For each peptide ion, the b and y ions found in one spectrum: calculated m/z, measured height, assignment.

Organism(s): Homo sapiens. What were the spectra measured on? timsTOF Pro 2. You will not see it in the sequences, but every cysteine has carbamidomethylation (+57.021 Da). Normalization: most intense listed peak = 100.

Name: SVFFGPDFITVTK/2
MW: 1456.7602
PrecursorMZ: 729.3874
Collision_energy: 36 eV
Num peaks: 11
334.176 96 b3
347.229 100 y3
448.277 66 y4
481.245 72 b4
538.266 47 b5
708.429 42 y6
823.456 99 y7
920.509 33 y8
977.530 62 y9
1124.599 57 y10
1271.667 50 y11

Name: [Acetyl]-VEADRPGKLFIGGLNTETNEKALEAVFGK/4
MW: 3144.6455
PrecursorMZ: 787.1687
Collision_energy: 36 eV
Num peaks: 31
261.158 38 y5(2+)
271.129 71 b2
342.166 35 b3
351.203 62 y3
448.235 75 b8(2+)
450.271 27 y4
504.777 42 b9(2+)
521.308 13 y5
578.311 87 b10(2+)
603.330 26 y11(2+)
613.294 12 b5
650.351 100 y6
653.854 68 y12(2+)
718.375 13 y13(2+)
763.435 71 y7
767.368 29 b7
825.920 75 y15(2+)
834.472 26 y8
895.463 28 b8
910.973 13 y17(2+)
939.484 54 y18(2+)
962.567 15 y9
971.007 85 b18(2+)
996.026 13 y19(2+)
1008.547 47 b9
1069.560 27 y20(2+)
1092.550 26 b20(2+)
1155.616 69 b10
1218.660 29 y23(2+)
1267.187 13 y24(2+)
1306.700 12 y12

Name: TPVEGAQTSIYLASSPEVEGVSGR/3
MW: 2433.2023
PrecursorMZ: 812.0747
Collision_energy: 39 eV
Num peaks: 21
319.172 57 y3
418.241 14 y4
427.219 76 b4
465.238 94 y9(2+)
475.262 80 y5
484.240 37 b5
508.754 99 y10(2+)
555.277 70 b6
604.305 100 y6
683.336 57 b7
703.373 31 y7
784.384 64 b8
832.416 63 y8
871.416 31 b9
929.469 100 y9
984.500 87 b10
1016.501 57 y10
1103.533 44 y11
1147.563 80 b11
1174.570 49 y12
1287.654 14 y13

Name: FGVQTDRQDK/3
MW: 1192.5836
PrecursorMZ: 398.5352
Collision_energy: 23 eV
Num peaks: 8
390.198 48 y3
445.720 44 y7(2+)
495.254 100 y8(2+)
523.765 36 y9(2+)
546.299 100 y4
661.326 47 y5
762.374 31 y6
890.433 58 y7

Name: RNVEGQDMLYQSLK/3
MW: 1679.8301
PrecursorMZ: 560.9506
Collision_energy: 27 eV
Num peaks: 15
347.229 77 y3
370.220 84 b3
475.287 32 y4
499.255 100 y8(2+)
499.262 63 b4
556.284 63 b5
638.351 99 y5
684.342 31 b6
751.435 92 y6
799.369 59 b7
882.475 71 y7
930.410 35 b8
997.502 64 y8
1043.494 16 b9
1206.557 63 b10

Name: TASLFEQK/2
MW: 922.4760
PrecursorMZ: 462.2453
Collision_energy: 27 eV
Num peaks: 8
260.124 28 b3
275.171 57 y2
404.214 46 y3
520.277 59 b5
551.282 100 y4
664.366 10 y5
751.398 91 y6
822.436 46 y7

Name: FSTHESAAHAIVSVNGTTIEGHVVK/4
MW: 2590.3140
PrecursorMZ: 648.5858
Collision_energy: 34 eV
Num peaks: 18
391.232 17 y7(2+)
482.309 56 y4
484.715 70 b9(2+)
520.233 88 b10(2+)
539.330 18 y5
576.775 100 b11(2+)
602.257 24 b5
626.309 33 b12(2+)
668.373 24 y6
669.826 18 b13(2+)
689.289 25 b6
720.396 44 y14(2+)
781.457 45 y7
831.363 20 b8
882.504 17 y8
983.552 9 y9
1039.459 20 b10
1060.061 18 y21(2+)

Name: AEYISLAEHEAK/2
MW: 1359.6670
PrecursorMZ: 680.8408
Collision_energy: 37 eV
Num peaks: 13
347.193 97 y3
364.150 78 b3
477.234 62 b4
484.251 81 y4
564.266 77 b5
613.294 57 y5
677.350 50 b6
684.331 46 y6
797.415 15 y7
884.447 100 y8
997.531 28 y9
1143.532 15 b10
1160.595 28 y10

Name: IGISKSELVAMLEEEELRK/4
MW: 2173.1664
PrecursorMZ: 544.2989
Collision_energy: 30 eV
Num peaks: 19
371.229 18 b4
416.298 24 y3
466.738 100 y7(2+)
523.280 40 y8(2+)
545.341 52 y4
588.800 43 y9(2+)
624.319 55 y10(2+)
674.383 85 y5
715.398 48 b7
730.395 83 y12(2+)
803.426 35 y6
828.483 51 b8
932.468 9 y7
1045.552 33 y8
1129.629 9 b11
1176.593 17 y9
1247.630 10 y10
1346.698 8 y11
1459.782 19 y12

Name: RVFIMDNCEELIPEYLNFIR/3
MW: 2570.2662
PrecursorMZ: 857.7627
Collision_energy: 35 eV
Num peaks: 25
288.203 26 y2
403.245 18 b3
413.235 11 y6(2+)
435.271 33 y3
516.329 24 b4
526.282 100 y8(2+)
549.314 34 y4
582.824 12 y9(2+)
583.260 24 b9(2+)
647.370 6 b5
647.781 30 b10(2+)
662.398 11 y5
704.323 32 b11(2+)
762.397 22 b6
825.462 14 y6
876.440 12 b7
954.504 9 y7
1036.470 5 b8
1051.557 32 y8
1164.641 23 y9
1165.513 10 b9
1277.725 5 y10
1294.555 6 b10
1407.640 18 b11
1520.724 14 b12

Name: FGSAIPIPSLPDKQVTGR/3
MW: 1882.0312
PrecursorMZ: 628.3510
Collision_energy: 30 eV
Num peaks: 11
333.188 57 y3
363.166 76 b4
476.250 12 b5
560.315 15 y5
599.333 100 y11(2+)
704.401 41 y13(2+)
760.943 62 y14(2+)
868.489 26 y17(2+)
900.490 60 y8
1013.574 51 y9
1197.659 11 y11

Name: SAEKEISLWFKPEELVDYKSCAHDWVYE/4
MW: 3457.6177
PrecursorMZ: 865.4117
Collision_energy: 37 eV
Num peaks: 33
288.119 20 b3
311.124 100 y2
410.192 13 y3
416.214 30 b4
522.772 42 b9(2+)
545.257 21 b5
583.732 44 y9(2+)
596.271 24 y4
596.306 19 b10(2+)
647.780 12 y10(2+)
658.341 17 b6
660.353 6 b11(2+)
708.880 41 b12(2+)
729.311 21 y11(2+)
745.373 14 b7
786.825 17 y12(2+)
848.357 6 y6
858.457 18 b8
919.394 13 y7
943.999 23 b16(2+)
957.422 21 y15(2+)
1001.512 42 b17(2+)
1021.944 17 y16(2+)
1044.536 6 b9
1070.470 22 y17(2+)
1134.518 40 y18(2+)
1166.457 31 y9
1191.604 13 b10
1294.552 16 y10
1301.091 13 y20(2+)
1319.699 7 b11
1457.615 14 y11
1572.642 15 y12

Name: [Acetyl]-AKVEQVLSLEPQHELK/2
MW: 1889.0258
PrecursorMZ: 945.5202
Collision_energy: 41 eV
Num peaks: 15
341.218 74 b3
389.239 19 y3
526.298 45 y4
598.320 68 b5
697.388 66 b6
751.410 98 y6
810.472 40 b7
880.452 64 y7
993.536 45 y8
1080.568 21 y9
1139.631 19 b10
1193.652 45 y10
1292.721 60 y11
1420.779 77 y12
1549.822 100 y13